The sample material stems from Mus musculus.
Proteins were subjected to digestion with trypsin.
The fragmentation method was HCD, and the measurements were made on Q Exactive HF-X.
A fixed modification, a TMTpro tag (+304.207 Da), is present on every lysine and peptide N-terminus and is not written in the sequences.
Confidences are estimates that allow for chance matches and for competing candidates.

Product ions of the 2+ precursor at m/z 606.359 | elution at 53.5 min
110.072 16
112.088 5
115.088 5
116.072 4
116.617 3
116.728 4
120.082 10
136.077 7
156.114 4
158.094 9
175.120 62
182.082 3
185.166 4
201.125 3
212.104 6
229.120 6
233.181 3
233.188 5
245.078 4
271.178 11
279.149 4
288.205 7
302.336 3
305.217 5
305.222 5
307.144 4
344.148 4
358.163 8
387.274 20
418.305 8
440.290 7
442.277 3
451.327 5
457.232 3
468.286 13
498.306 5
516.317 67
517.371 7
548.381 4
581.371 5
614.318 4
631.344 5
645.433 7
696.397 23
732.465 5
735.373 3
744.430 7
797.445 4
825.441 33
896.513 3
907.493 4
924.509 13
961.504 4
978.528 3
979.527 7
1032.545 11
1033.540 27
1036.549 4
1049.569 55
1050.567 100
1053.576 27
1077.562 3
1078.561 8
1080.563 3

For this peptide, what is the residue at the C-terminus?
Residue: arginine (R).

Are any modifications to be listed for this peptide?
No, nothing to report.

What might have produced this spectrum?
- YIDEVIR (99%)

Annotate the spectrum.
516.32 = y4, 175.12 = y1, 825.44 = b4, 696.40 = b3, 387.27 = y3, 924.51 = b5, 468.29 = b1, 271.18 = y2-NH3, 158.09 = y1-NH3, 358.16 = int(IDE), 440.29 = a1, 288.21 = y2, 744.43 = y6, 136.08 = imm(Y), 229.12 = int(ID), 581.37 = b2, 498.31 = y4-H2O, 305.22 = intact tag, 112.09 = imm(R-NH3), 631.34 = y5, 614.32 = y5-NH3, 344.15 = int(DEV), 245.08 = int(DE), 797.45 = a4, 896.51 = a5, 457.23 = int(IDEV), 201.13 = int(ID-CO)

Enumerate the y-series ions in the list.
y1, y2, y3, y4, y5 and y6.

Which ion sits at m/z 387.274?
The peak at m/z 387.274 is assigned to y3, which represents the last 3 residues (VIR), charge 1+.

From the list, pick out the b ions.
b1, b2, b3, b4 and b5.

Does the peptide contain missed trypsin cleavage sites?
It has none.